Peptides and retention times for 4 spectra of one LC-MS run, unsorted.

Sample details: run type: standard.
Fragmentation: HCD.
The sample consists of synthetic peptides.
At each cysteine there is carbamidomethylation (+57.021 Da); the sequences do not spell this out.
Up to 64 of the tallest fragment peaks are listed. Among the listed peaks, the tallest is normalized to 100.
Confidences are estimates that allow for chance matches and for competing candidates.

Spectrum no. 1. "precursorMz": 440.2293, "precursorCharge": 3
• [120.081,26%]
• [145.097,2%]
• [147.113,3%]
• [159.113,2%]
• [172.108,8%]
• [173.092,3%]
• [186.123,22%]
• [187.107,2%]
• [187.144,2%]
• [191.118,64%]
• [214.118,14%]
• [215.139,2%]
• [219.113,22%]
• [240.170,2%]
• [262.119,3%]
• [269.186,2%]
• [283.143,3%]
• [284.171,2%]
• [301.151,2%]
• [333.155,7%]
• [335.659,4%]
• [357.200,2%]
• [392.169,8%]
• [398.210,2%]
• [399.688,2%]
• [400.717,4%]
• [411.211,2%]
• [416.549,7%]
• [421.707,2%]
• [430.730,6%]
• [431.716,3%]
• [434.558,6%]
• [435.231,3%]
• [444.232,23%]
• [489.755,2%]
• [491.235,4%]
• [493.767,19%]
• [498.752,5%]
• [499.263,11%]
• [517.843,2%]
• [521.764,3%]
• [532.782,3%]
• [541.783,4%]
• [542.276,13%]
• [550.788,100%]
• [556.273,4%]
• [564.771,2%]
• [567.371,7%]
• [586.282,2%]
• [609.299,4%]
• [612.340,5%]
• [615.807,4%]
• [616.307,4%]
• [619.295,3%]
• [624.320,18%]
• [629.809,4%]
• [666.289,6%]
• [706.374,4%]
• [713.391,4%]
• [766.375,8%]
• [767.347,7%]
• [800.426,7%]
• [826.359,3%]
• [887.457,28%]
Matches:
1) AFNVSSTLSQHK (secure)
Peak assignments:
• [120.081,26%] "imm(F)"
• [145.097,2%] "?"
• [147.113,3%] "y(1)"
• [159.113,2%] "VS-CO internal"
• [172.108,8%] "?"
• [173.092,3%] "?"
• [186.123,22%] "NV-CO internal"
• [187.107,2%] "VS internal"
• [187.144,2%] "TL-CO internal"
• [191.118,64%] "a(2)"
• [214.118,14%] "NV internal"
• [215.139,2%] "TL internal"
• [219.113,22%] "b(2)"
• [240.170,2%] "?"
• [262.119,3%] "FN internal"
• [269.186,2%] "?"
• [283.143,3%] "?"
• [284.171,2%] "y(2)"
• [301.151,2%] "NVS internal"
• [333.155,7%] "b(3)"
• [335.659,4%] "?"
• [357.200,2%] "y(6)^2+"
• [392.169,8%] "?"
• [398.210,2%] "?"
• [399.688,2%] "?"
• [400.717,4%] "y(7)^2+"
• [411.211,2%] "?"
• [416.549,7%] "y(11)^3+"
• [421.707,2%] "?"
• [430.730,6%] "?"
• [431.716,3%] "?"
• [434.558,6%] "parent-NH3^3+"
• [435.231,3%] "y(8)-H2O^2+"
• [444.232,23%] "y(8)^2+"
• [489.755,2%] "?"
• [491.235,4%] "?"
• [493.767,19%] "y(9)^2+"
• [498.752,5%] "?"
• [499.263,11%] "y(4)"
• [517.843,2%] "?"
• [521.764,3%] "?"
• [532.782,3%] "?"
• [541.783,4%] "y(10)-H2O^2+"
• [542.276,13%] "y(10)-NH3^2+"
• [550.788,100%] "y(10)^2+"
• [556.273,4%] "?"
• [564.771,2%] "?"
• [567.371,7%] "?"
• [586.282,2%] "?"
• [609.299,4%] "?"
• [612.340,5%] "y(5)"
• [615.807,4%] "y(11)-NH3^2+"
• [616.307,4%] "y(11)-NH3^2+ iso1"
• [619.295,3%] "?"
• [624.320,18%] "y(11)^2+"
• [629.809,4%] "?"
• [666.289,6%] "?"
• [706.374,4%] "?"
• [713.391,4%] "y(6)"
• [766.375,8%] "?"
• [767.347,7%] "?"
• [800.426,7%] "y(7)"
• [826.359,3%] "?"
• [887.457,28%] "y(8)"
RT: 27.9 min

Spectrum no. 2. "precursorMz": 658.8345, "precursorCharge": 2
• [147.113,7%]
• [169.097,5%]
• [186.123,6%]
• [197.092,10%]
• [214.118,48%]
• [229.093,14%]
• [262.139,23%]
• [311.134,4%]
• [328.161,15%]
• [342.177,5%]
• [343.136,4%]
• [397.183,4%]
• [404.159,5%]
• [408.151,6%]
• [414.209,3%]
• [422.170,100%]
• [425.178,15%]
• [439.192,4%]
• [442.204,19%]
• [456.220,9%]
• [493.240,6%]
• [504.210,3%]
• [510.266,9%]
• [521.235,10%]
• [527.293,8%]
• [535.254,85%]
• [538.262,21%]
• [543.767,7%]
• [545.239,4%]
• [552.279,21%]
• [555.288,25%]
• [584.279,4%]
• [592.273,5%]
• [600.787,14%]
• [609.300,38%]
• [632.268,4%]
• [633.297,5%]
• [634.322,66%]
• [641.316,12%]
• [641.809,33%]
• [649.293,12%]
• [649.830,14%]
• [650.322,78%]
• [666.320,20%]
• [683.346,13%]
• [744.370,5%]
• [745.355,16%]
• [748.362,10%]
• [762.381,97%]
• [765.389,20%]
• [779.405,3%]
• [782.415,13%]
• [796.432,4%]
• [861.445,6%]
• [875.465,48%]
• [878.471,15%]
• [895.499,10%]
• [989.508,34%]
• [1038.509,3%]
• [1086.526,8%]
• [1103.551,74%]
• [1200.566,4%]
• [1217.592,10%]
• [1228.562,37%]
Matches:
1) VNNNLQVICDK (secure)
Peak assignments:
• [147.113,7%] "y(1)"
• [169.097,5%] "?"
• [186.123,6%] "a(2)"
• [197.092,10%] "b(2)-NH3"
• [214.118,48%] "b(2)"
• [229.093,14%] "NN internal"
• [262.139,23%] "y(2)"
• [311.134,4%] "b(3)-NH3"
• [328.161,15%] "b(3)"
• [342.177,5%] "NNL internal"
• [343.136,4%] "NNN internal"
• [397.183,4%] "?"
• [404.159,5%] "y(3)-H2O"
• [408.151,6%] "?"
• [414.209,3%] "a(4)"
• [422.170,100%] "y(3)"
• [425.178,15%] "b(4)-NH3"
• [439.192,4%] "?"
• [442.204,19%] "b(4)"
• [456.220,9%] "NNNL internal"
• [493.240,6%] "?"
• [504.210,3%] "?"
• [510.266,9%] "?"
• [521.235,10%] "?"
• [527.293,8%] "a(5)"
• [535.254,85%] "y(4)"
• [538.262,21%] "b(5)-NH3"
• [543.767,7%] "y(9)-NH3^2+"
• [545.239,4%] "?"
• [552.279,21%] "y(9)^2+"
• [555.288,25%] "b(5)"
• [584.279,4%] "?"
• [592.273,5%] "?"
• [600.787,14%] "y(10)-NH3^2+"
• [609.300,38%] "y(10)^2+"
• [632.268,4%] "?"
• [633.297,5%] "?"
• [634.322,66%] "y(5)"
• [641.316,12%] "?"
• [641.809,33%] "?"
• [649.293,12%] "?"
• [649.830,14%] "parent-H2O^2+"
• [650.322,78%] "parent-NH3^2+"
• [666.320,20%] "b(6)-NH3"
• [683.346,13%] "b(6)"
• [744.370,5%] "y(6)-H2O"
• [745.355,16%] "y(6)-NH3"
• [748.362,10%] "?"
• [762.381,97%] "y(6)"
• [765.389,20%] "b(7)-NH3"
• [779.405,3%] "?"
• [782.415,13%] "b(7)"
• [796.432,4%] "?"
• [861.445,6%] "?"
• [875.465,48%] "y(7)"
• [878.471,15%] "b(8)-NH3"
• [895.499,10%] "b(8)"
• [989.508,34%] "y(8)"
• [1038.509,3%] "b(9)-NH3"
• [1086.526,8%] "y(9)-NH3"
• [1103.551,74%] "y(9)"
• [1200.566,4%] "y(10)-NH3"
• [1217.592,10%] "y(10)"
• [1228.562,37%] "?"
RT: 28.2 min

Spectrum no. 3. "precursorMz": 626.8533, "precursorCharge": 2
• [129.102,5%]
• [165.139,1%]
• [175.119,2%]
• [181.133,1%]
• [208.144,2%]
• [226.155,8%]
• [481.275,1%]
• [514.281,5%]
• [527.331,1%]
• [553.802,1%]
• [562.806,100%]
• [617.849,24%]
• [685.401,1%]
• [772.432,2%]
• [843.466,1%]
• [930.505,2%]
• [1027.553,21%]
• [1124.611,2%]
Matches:
1) KPPSASSAPALAR (secure)
Peak assignments:
• [129.102,5%] "?"
• [165.139,1%] "?"
• [175.119,2%] "y(1)"
• [181.133,1%] "?"
• [208.144,2%] "b(2)-H2O"
• [226.155,8%] "b(2)"
• [481.275,1%] "b(5)"
• [514.281,5%] "y(11)^2+"
• [527.331,1%] "y(5)"
• [553.802,1%] "y(12)-H2O^2+"
• [562.806,100%] "y(12)^2+"
• [617.849,24%] "parent-H2O^2+"
• [685.401,1%] "y(7)"
• [772.432,2%] "y(8)"
• [843.466,1%] "y(9)"
• [930.505,2%] "y(10)"
• [1027.553,21%] "y(11)"
• [1124.611,2%] "y(12)"
RT: 19.1 min

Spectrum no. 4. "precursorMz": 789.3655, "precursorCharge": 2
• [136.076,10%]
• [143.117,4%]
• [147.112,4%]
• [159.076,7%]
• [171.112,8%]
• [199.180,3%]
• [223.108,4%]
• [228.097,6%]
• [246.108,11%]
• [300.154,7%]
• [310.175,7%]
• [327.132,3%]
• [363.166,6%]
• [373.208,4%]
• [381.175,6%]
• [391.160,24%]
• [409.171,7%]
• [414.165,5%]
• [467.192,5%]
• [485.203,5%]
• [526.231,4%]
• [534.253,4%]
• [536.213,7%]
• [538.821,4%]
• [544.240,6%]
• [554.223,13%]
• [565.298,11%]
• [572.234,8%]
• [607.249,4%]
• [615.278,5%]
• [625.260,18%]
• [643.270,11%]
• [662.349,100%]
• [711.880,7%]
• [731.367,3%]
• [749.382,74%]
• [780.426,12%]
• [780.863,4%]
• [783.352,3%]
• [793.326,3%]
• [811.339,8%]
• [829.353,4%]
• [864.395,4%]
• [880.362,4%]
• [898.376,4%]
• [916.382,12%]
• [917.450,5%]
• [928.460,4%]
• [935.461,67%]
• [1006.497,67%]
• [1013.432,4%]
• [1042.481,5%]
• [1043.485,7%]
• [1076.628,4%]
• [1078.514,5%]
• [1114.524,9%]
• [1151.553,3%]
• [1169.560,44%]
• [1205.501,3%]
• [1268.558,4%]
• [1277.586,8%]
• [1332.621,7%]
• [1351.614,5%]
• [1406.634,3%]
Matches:
1) SASYYAWSPPGTYK (secure)
Peak assignments:
• [136.076,10%] "imm(Y)"
• [143.117,4%] "?"
• [147.112,4%] "y(1)"
• [159.076,7%] "b(2)"
• [171.112,8%] "?"
• [199.180,3%] "?"
• [223.108,4%] "?"
• [228.097,6%] "b(3)-H2O"
• [246.108,11%] "b(3)"
• [300.154,7%] "?"
• [310.175,7%] "y(2)"
• [327.132,3%] "YY internal"
• [363.166,6%] "?"
• [373.208,4%] "?"
• [381.175,6%] "a(4)"
• [391.160,24%] "b(4)-H2O"
• [409.171,7%] "b(4)"
• [414.165,5%] "SYY internal"
• [467.192,5%] "?"
• [485.203,5%] "ASYY internal"
• [526.231,4%] "?"
• [534.253,4%] "?"
• [536.213,7%] "?"
• [538.821,4%] "?"
• [544.240,6%] "a(5)"
• [554.223,13%] "b(5)-H2O"
• [565.298,11%] "y(5)"
• [572.234,8%] "b(5)"
• [607.249,4%] "?"
• [615.278,5%] "a(6)"
• [625.260,18%] "b(6)-H2O"
• [643.270,11%] "b(6)"
• [662.349,100%] "y(6)"
• [711.880,7%] "?"
• [731.367,3%] "y(7)-H2O"
• [749.382,74%] "y(7)"
• [780.426,12%] "?"
• [780.863,4%] "?"
• [783.352,3%] "?"
• [793.326,3%] "?"
• [811.339,8%] "b(7)-H2O"
• [829.353,4%] "b(7)"
• [864.395,4%] "?"
• [880.362,4%] "?"
• [898.376,4%] "b(8)-H2O"
• [916.382,12%] "b(8)"
• [917.450,5%] "y(8)-H2O"
• [928.460,4%] "?"
• [935.461,67%] "y(8)"
• [1006.497,67%] "y(9)"
• [1013.432,4%] "b(9)"
• [1042.481,5%] "?"
• [1043.485,7%] "?"
• [1076.628,4%] "?"
• [1078.514,5%] "?"
• [1114.524,9%] "?"
• [1151.553,3%] "y(10)-H2O"
• [1169.560,44%] "y(10)"
• [1205.501,3%] "?"
• [1268.558,4%] "b(12)"
• [1277.586,8%] "?"
• [1332.621,7%] "y(11)"
• [1351.614,5%] "?"
• [1406.634,3%] "?"
RT: 37.0 min